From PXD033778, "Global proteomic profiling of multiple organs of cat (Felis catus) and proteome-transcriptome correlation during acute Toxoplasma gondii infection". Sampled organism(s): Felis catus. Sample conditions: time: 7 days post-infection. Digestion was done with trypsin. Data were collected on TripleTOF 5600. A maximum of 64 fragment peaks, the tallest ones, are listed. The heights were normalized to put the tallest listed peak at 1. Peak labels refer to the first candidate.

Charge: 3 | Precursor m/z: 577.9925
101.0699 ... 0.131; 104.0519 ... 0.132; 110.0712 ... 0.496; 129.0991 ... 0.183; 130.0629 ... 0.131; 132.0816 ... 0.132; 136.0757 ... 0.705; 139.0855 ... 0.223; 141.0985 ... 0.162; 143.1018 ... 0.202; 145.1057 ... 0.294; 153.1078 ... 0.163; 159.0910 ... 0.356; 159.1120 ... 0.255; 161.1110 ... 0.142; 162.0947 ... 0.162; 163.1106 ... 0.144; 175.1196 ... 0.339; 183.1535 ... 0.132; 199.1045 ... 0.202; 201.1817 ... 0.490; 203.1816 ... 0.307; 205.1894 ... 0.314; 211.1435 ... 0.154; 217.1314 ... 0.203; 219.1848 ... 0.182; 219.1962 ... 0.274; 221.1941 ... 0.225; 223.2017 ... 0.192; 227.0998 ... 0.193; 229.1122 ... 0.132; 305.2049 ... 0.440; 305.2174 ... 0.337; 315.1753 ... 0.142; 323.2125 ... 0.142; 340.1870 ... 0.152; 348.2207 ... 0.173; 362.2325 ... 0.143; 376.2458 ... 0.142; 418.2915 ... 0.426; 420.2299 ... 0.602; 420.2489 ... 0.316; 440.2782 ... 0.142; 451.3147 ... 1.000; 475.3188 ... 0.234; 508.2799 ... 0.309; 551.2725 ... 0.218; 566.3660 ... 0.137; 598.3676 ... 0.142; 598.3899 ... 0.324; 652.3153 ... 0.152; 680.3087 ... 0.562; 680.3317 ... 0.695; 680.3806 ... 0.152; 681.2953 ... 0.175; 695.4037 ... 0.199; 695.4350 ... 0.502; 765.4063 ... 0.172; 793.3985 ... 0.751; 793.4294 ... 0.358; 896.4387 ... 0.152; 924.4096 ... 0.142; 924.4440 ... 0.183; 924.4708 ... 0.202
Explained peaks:
451.3147,y1 +K(+304.21)
598.3899,y2 +F
695.4350,y3 +P
348.2207,y3++
420.2299,b1 +(+304.21)-D
551.2725,b2 +M
680.3317,b3 +E
793.3985,b4 +L
924.4440,b5 +M
652.3153,a3
765.4063,a4
104.0519,Imm-M
Possible identities:
1. (+304.21)-DMELMLPFK(+304.21)	0.99
Modified residues: an iTRAQ 8-plex tag on the N-terminus and an iTRAQ 8-plex tag on K9 | Elemental formula: C65[13C]14H130N16[15N]2O20S2 | Precursor mass error: -0.2 ppm | Protein match: Epoxide hydrolase N-terminal domain-containing protein (EPHX1, A0ABI7WRD4) | Measured neutral mass: 1730.956 Da